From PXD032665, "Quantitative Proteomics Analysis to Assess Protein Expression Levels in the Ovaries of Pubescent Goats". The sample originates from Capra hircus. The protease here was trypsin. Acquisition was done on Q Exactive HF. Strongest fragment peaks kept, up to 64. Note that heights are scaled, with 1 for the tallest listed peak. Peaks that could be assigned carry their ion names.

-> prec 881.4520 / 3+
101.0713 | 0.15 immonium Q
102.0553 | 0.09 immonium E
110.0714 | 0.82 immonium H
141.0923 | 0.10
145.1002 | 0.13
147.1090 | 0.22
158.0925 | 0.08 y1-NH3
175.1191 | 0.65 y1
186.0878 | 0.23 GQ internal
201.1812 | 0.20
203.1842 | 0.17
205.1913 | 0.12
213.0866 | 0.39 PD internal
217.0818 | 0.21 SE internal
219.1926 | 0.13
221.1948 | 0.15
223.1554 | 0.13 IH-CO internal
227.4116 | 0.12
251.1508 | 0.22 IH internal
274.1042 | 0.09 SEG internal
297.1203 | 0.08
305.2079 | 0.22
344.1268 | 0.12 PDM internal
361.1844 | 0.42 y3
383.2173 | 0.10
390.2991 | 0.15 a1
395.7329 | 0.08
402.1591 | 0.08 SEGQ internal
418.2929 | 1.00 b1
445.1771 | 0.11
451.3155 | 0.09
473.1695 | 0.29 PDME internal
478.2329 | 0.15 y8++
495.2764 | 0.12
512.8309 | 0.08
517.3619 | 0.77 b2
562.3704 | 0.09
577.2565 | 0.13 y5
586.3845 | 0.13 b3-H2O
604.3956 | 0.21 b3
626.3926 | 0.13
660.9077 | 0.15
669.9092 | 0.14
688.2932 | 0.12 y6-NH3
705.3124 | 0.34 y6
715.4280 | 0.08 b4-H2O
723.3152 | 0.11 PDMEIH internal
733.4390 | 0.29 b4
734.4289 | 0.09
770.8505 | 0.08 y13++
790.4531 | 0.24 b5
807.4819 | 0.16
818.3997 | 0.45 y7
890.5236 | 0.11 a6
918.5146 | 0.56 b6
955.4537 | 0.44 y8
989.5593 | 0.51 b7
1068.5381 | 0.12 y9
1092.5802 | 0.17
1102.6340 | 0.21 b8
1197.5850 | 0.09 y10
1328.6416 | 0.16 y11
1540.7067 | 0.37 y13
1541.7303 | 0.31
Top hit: (+304.21)-LVSEGQALPDMEIHLQTDADR
Confidence: confident, 99%
Also possible: none
Modifications: an iTRAQ 8-plex tag on the N-terminus
Calculated mass: 2641.3324 Da
Precursor error: +0.7 ppm
Bond coverage: 17 of 20
Species: Capra hircus
Residues the ladder does not order: P9-D10, T17-D18, A19-D20